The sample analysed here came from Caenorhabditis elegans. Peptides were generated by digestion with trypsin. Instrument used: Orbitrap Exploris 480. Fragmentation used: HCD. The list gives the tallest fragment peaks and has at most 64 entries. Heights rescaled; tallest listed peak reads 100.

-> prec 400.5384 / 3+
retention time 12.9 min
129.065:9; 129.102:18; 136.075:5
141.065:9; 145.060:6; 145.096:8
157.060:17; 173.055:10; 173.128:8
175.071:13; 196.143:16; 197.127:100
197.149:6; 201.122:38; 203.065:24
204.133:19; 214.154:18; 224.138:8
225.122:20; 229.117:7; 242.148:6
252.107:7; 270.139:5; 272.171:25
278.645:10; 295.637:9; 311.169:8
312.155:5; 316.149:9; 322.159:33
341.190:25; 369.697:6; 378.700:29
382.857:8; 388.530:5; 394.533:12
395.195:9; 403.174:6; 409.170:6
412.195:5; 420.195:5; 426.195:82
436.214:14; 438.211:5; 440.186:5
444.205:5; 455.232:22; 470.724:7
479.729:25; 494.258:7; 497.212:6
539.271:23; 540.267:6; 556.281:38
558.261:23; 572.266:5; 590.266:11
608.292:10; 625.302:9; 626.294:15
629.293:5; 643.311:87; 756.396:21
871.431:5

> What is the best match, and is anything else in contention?
QLSDLSTNHGK (prob. 99%)

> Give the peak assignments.
129.10 (y1-H2O), 173.13 (internal LS-CO), 175.07 (internal SD-CO), 201.12 (internal LS), 203.07 (internal SD), 204.13 (y2), 214.15 (a2), 224.14 (b2-H2O), 225.12 (b2-NH3), 229.12 (internal DL), 242.15 (b2), 252.11 (internal NH), 278.65 (y5 2+), 311.17 (b3-H2O), 312.16 (b3-NH3), 316.15 (internal LSD), 322.16 (y6 2+), 341.19 (y3), 369.70 (y7-H2O 2+), 378.70 (y7 2+), 394.53 (precursor-H2O 3+), 426.20 (b4-H2O), 436.21 (y8 2+), 438.21 (y4-NH3), 440.19 (internal STNH), 444.21 (b4), 455.23 (y4), 470.72 (y9-H2O 2+), 479.73 (y9 2+), 540.27 (b5-NH3), 556.28 (y5), 625.30 (y6-H2O), 643.31 (y6), 756.40 (y7), 871.43 (y8)

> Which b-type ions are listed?
b2 and b4.

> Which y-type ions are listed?
y2, y3, y4, y5, y6, y7, y8 and y9.

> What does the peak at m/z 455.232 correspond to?
Identity of m/z 455.232: y4 - the last 4 residues (NHGK), charge 1+.